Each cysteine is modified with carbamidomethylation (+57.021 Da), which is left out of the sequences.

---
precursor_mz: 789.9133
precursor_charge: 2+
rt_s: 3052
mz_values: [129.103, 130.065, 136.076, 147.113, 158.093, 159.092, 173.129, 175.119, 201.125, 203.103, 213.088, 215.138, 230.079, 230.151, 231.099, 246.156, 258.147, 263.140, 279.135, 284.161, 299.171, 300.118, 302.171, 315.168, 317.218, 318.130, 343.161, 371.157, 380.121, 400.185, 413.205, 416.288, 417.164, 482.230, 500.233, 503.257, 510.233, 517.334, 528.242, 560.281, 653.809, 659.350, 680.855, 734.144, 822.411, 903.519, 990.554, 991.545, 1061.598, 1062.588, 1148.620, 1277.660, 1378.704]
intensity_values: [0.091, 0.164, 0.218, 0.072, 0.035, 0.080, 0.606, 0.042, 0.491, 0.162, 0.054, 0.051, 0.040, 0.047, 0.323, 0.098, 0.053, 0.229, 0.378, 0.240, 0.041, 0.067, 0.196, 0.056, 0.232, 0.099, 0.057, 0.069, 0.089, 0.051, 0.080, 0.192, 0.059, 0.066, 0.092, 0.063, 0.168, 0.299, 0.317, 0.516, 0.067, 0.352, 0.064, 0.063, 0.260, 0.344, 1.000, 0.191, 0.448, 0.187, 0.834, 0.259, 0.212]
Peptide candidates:
1) SITESASDGTLTVGIK [firm]
Modified residues: none; Calculated mass: 1577.8148 Da; Intensity explained: 62%
Ions assigned: 129.103 y(1)-H2O+ | 147.113 y(1)+ | 173.129 a(2)+ | 201.125 b(2)+ | 203.103 internal-TE-CO | 213.088 internal-TE-H2O | 215.138 internal-IT | 231.099 internal-TE | 258.147 internal-TVG | 284.161 b(3)-H2O+ | 300.118 internal-TES-H2O | 302.171 b(3)+ | 317.218 y(3)+ | 318.130 internal-TES | 413.205 b(4)-H2O+ | 416.288 y(4)+ | 500.233 b(5)-H2O+ | 517.334 y(5)+ | 680.855 y(14)-H2O++ | 903.519 y(9)+ | 990.554 y(10)+ | 1061.598 y(11)+ | 1148.620 y(12)+ | 1277.660 y(13)+ | 1378.704 y(14)+

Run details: The protease here was trypsin. Fragmentation was carried out by HCD, with Q Exactive as the instrument.